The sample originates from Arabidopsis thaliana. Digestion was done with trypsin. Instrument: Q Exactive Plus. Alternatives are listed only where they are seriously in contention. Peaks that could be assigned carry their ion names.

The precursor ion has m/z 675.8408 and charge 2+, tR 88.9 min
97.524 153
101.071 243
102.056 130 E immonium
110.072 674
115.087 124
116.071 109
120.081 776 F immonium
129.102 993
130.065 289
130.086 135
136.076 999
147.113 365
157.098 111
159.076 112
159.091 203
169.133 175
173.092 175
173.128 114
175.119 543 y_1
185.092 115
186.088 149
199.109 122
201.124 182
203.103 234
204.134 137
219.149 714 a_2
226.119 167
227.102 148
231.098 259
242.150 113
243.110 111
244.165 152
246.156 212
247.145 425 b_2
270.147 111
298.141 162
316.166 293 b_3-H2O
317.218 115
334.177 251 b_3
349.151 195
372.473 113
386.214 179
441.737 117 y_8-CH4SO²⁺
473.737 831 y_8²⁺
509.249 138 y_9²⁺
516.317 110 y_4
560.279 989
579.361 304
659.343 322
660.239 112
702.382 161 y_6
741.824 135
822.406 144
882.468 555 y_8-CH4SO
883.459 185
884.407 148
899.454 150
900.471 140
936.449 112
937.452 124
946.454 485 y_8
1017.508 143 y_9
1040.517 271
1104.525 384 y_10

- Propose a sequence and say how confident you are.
  VFSAPM(ox)GEILDR
How sure: 99%

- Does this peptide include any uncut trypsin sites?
  None were missed.

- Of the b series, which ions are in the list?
  b2 and b3.

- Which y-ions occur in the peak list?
  y1, y4, y6, y8, y9 and y10.

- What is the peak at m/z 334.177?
  That peak, m/z 334.177, is b_3: the first 3 residues (VFS), charge 1+.